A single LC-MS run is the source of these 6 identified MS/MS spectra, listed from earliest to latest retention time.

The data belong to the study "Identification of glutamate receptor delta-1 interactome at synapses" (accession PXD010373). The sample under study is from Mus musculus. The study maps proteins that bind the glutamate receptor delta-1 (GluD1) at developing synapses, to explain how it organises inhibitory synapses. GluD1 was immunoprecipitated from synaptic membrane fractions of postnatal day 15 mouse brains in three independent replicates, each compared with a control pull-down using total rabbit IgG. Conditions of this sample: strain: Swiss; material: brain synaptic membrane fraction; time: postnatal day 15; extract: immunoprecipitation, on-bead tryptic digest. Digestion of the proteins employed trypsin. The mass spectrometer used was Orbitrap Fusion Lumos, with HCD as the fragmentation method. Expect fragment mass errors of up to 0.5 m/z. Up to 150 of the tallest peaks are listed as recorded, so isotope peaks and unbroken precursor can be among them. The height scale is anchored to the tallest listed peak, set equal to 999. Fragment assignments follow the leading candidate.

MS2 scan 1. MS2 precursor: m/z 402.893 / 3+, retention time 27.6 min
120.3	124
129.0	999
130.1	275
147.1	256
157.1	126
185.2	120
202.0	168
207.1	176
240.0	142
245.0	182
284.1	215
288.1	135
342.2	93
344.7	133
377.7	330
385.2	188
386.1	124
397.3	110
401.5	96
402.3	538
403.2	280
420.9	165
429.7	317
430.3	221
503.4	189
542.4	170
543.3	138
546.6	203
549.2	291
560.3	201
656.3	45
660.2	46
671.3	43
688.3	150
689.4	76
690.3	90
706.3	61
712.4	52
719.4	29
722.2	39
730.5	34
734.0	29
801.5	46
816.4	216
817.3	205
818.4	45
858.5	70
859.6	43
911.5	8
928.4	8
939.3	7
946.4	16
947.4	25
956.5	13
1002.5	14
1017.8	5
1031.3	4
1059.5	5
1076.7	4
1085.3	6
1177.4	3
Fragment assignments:
ion	m/z
y1	147.1
y2	284.1
y3	397.3
y4	560.3
y5	688.3
y5 2+	344.7
y6	801.5
y7	858.5
y7 2+	429.7
y8 2+	503.4
y9 2+	546.6
b2	202.0
y1-H2O	129.0
y5-NH3	671.3
y5 iso1	689.4
y7 iso1	859.6
Match: NSFGLKYLHK (secure)
Mods: none
Organism: Mus musculus

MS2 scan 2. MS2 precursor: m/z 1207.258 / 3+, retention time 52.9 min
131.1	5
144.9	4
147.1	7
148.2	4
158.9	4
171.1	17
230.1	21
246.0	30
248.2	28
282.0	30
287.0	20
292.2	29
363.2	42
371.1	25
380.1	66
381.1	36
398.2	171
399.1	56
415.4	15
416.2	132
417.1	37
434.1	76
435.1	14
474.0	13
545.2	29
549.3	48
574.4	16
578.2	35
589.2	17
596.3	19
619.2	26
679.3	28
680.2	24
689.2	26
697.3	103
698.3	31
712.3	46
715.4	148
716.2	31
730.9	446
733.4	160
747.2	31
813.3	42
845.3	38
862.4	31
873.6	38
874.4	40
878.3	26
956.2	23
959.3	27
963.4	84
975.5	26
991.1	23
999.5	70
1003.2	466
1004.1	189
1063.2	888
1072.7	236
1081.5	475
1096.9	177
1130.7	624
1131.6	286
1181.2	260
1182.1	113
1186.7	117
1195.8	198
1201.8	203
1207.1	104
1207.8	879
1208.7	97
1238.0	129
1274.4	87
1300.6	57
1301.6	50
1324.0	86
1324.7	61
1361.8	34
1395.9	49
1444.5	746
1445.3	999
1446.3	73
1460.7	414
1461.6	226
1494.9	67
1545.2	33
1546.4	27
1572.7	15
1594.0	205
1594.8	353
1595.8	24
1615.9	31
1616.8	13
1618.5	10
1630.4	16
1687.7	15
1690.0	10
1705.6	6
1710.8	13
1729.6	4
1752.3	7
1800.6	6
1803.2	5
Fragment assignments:
ion	m/z
y5	619.2
y8	874.4
y9	975.5
y16 2+	862.4
y19 2+	1003.2
y21 2+	1081.5
y22 2+	1130.7
y23 2+	1181.2
y24 2+	1238.0
y26 2+	1324.0
y28 2+	1395.9
y29 2+	1444.5
y29 3+	963.4
y30 2+	1494.9
y31 2+	1545.2
y32 2+	1594.0
y32 3+	1063.2
y33 3+	1096.9
b3	246.0
b5	434.1
b8	733.4
b18	1615.9
b25 2+	1195.8
b5-H2O	416.2
b8-H2O	715.4
b25-H2O 2+	1186.7
b5-H2O iso1	417.1
b8-H2O iso1	716.2
b18 iso1	1616.8
Match: SGTSTPTTPGSTAITPGTPPSYSSRTPGTPGTPSYPR (secure)
Mods: none
Organism: Mus musculus

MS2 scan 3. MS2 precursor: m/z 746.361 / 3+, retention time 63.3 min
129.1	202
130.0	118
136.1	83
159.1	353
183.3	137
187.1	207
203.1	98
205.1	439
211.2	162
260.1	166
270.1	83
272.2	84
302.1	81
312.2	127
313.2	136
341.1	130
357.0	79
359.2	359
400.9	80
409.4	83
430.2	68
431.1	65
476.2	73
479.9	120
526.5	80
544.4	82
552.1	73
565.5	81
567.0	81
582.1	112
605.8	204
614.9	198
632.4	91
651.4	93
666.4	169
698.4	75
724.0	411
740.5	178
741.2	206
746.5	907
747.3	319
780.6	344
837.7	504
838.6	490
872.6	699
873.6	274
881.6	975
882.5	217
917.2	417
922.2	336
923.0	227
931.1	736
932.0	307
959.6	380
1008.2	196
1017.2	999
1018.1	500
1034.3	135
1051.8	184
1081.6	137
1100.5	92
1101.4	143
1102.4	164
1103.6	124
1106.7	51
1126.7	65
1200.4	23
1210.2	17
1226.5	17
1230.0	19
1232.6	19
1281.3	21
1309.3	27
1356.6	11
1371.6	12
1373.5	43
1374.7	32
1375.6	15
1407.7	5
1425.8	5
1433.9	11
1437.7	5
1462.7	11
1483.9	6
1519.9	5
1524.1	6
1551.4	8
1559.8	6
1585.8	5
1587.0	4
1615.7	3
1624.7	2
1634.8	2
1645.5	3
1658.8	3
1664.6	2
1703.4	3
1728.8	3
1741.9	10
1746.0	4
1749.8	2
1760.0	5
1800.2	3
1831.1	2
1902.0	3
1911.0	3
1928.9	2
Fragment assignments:
ion	m/z
y2	205.1
y5	476.2
b9 2+	565.5
b11 2+	666.4
b12 2+	724.0
b13	1559.8
b13 2+	780.6
b14 2+	837.7
b15 2+	881.6
b16 2+	931.1
b17 2+	959.6
b18 2+	1017.2
y2-H2O	187.1
y3-H2O	302.1
b15-H2O 2+	872.6
b16-H2O 2+	922.2
b18-H2O 2+	1008.2
b19-H2O 2+	1051.8
prec-H2O 3+	740.5
immonium Y	136.1
Match: QRDLYRPLSSDDLDSVGDSV (probable)
Mods: none
Organism: Mus musculus

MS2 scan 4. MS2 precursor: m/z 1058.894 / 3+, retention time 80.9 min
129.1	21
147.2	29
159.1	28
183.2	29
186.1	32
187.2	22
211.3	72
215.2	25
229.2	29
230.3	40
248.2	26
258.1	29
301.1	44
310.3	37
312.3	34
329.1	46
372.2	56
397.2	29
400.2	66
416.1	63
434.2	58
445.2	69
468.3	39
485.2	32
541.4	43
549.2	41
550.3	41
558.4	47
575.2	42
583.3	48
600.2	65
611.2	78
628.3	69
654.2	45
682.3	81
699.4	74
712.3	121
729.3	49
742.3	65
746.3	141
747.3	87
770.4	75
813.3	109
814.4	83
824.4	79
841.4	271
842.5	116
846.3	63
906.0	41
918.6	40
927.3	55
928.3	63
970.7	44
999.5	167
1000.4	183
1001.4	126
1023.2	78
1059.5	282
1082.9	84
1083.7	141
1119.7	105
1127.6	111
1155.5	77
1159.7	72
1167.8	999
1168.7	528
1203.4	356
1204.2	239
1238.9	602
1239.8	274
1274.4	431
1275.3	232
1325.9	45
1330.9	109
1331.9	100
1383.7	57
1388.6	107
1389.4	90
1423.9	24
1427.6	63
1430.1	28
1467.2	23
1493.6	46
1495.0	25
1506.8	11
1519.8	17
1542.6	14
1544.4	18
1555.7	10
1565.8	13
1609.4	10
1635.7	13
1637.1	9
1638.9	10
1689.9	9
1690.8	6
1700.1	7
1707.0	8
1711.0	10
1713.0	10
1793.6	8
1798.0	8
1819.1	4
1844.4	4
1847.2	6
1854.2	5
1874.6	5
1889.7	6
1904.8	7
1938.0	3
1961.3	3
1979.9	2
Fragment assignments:
ion	m/z
y1	147.2
y4	445.2
y5	558.4
y11	1127.6
y13	1325.9
y17	1711.0
y19	1938.0
y24 2+	1203.4
y25 2+	1238.9
y26 2+	1274.4
y27 2+	1330.9
y28 2+	1388.6
y29 2+	1423.9
b2	215.2
b3	329.1
b4	400.2
b6	628.3
b7	699.4
b8	770.4
y1-H2O	129.1
y5-NH3	541.4
b6-NH3	611.2
b7-NH3	682.3
a3	301.1
a9	813.3
b9 or y8	841.4
y23 2+ or b24 2+	1167.8
Match: VDNADLAAAPGLEQVKEAGVVNGDPVSLGIQK (probable)
Mods: none

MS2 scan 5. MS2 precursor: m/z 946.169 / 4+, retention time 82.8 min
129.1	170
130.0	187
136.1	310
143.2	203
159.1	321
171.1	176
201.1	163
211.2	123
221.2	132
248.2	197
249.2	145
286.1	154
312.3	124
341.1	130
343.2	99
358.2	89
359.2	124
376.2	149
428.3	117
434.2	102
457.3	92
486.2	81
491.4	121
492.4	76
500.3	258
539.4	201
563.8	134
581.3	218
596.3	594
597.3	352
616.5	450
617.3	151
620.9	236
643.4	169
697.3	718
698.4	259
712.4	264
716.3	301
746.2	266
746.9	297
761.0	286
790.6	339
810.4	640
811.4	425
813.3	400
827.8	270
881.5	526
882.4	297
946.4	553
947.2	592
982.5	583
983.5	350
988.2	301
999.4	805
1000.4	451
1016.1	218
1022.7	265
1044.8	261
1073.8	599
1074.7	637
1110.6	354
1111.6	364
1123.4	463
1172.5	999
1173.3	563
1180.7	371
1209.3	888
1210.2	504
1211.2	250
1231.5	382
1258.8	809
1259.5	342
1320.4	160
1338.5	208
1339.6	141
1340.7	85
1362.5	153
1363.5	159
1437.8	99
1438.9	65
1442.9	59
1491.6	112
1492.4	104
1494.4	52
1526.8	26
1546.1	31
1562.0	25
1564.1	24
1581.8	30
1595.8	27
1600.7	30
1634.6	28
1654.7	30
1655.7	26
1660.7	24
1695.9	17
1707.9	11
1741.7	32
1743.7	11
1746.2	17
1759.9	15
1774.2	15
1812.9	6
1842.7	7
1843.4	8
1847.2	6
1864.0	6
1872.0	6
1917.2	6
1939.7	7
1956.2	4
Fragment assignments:
ion	m/z
y2	248.2
y3	376.2
y4	539.4
y5	596.3
y6	697.3
y7	810.4
y8	881.5
y9	982.5
y10	1110.6
y13	1437.8
y15	1695.9
b4	428.3
b11	1231.5
b11 2+	616.5
b12	1362.5
b13	1491.6
b13 2+	746.2
b14	1654.7
b14 2+	827.8
b15	1741.7
y1-H2O	129.1
y1-NH3	130.0
y3-H2O	358.2
y3-NH3	359.2
immonium Y	136.1
y6 iso1	698.4
y7 iso1	811.4
y8 iso1	882.4
y9 iso1	983.5
b12 iso1	1363.5
y13 iso1	1438.9
b13 iso1	1492.4
b14 iso1	1655.7
Match: KGELMENDQDAMEYSSEEEEVDLQTALTGYQTK (secure)
Mods: none
Organism: Mus musculus

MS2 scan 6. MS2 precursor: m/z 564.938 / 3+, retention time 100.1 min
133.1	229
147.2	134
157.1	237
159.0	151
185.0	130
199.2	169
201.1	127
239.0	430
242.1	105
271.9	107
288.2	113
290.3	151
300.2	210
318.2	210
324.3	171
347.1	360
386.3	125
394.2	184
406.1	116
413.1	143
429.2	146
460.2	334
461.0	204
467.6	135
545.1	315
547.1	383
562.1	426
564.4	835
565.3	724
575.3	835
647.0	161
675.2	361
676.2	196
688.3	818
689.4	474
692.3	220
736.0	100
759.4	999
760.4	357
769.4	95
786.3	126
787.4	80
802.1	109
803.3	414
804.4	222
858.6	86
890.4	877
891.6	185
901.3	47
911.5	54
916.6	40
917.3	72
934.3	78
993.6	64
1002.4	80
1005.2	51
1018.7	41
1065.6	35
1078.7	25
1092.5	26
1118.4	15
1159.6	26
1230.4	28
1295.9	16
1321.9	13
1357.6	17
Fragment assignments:
ion	m/z
y1	147.2
y3	347.1
y4	460.2
y5	575.3
y5 2+	288.2
y6	688.3
y7	759.4
y8	890.4
b2	318.2
b4	562.1
b5	675.2
b6	803.3
b7	934.3
b7 2+	467.6
b9	1118.4
b3-H2O	429.2
b6-NH3	786.3
b7-NH3	917.3
immonium W	159.0
b5 iso1	676.2
y6 iso1	689.4
y7 iso1	760.4
b6-NH3 iso1	787.4
b6 iso1	804.4
y8 iso1	891.6
Match: WMEDIQMAIDLAEK (secure)
Mods: none
Organism: Mus musculus